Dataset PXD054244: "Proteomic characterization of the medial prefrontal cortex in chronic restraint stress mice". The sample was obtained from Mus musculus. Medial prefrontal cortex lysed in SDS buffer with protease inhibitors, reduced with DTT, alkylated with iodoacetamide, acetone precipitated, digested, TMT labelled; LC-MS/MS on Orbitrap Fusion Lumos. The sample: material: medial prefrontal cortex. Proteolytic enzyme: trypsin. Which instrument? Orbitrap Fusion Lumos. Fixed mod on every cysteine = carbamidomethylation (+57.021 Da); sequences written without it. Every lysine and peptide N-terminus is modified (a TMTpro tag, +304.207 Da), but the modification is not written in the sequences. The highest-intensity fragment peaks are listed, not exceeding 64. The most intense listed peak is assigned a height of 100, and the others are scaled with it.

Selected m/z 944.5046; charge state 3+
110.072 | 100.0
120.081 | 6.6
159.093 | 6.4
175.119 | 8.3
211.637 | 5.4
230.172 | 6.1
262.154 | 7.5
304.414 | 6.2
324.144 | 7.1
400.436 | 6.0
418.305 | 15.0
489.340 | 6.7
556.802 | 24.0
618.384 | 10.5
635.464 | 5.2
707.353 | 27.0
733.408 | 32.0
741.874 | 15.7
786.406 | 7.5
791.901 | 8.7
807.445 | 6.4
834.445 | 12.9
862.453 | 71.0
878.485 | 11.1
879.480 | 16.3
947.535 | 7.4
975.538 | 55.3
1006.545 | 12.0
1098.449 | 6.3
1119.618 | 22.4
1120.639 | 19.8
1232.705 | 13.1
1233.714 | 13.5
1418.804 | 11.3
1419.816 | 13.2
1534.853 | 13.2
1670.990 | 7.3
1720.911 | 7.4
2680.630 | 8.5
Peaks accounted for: 175.12 y1, 262.15 y2, 807.45 y7, 878.49 y8, 1006.55 y9, 1119.62 y10, 1232.71 y11, 1418.80 y13, 418.31 b1, 489.34 b2, 618.38 b3, 733.41 b4, 862.45 b5, 975.54 b6, 556.80 b7 2+, 707.35 b9 2+, 741.87 b10-H2O 2+, 110.07 immonium H, 159.09 immonium W, 1233.71 y11 M+1, 1419.82 y13 M+1
Peptide: LAEDEIHWDSVIIQASTMIISR
Reliability: secure, 99%
PTMs: only the fixed ones | Theoretical neutral mass: 2830.4860 Da | Matched intensity: 75% | Source protein: Trafficking protein particle complex subunit 11 (Trappc11, B2RXC1) | Species: Mus musculus | Measured neutral mass: 2830.492 Da | Order taken from the database: W8-D9, S10-V11, S16-I20